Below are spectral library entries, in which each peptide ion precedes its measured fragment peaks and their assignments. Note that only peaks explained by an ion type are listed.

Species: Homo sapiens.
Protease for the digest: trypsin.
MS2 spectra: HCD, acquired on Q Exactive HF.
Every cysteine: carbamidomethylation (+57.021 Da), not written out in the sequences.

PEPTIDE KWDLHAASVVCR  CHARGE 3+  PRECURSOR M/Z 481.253
-----
159.092 29% <immonium W>
175.118 47% <y1>
329.181 69% <int AASV>
332.165 42% <b5-NH3²⁺>
340.678 92% <b5²⁺>
376.198 22% <b6²⁺>
434.216 32% <y3>
450.228 35% <y8²⁺>
533.283 31% <y4>
543.289 31% <b4>
620.318 100% <y5>
657.325 33% <y11²⁺>
691.354 86% <y6>
762.393 98% <y7>
-----
Probability: 99%

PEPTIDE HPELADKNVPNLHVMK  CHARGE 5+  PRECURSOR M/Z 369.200
-----
129.102 100% <y1-H2O>
130.087 34% <y1-NH3>
147.113 55% <y1>
235.119 77% <b2>
278.153 19% <y2>
280.160 16% <y7³⁺>
346.151 83% <b3-H2O>
364.161 49% <b3>
419.733 47% <y7²⁺>
444.223 16% <b8-H2O²⁺>
462.247 15% <int PNLH>
477.243 22% <b4>
514.281 21% <y4>
561.315 16% <int PNLHV>
741.410 21% <y6>
-----
Probability: 99%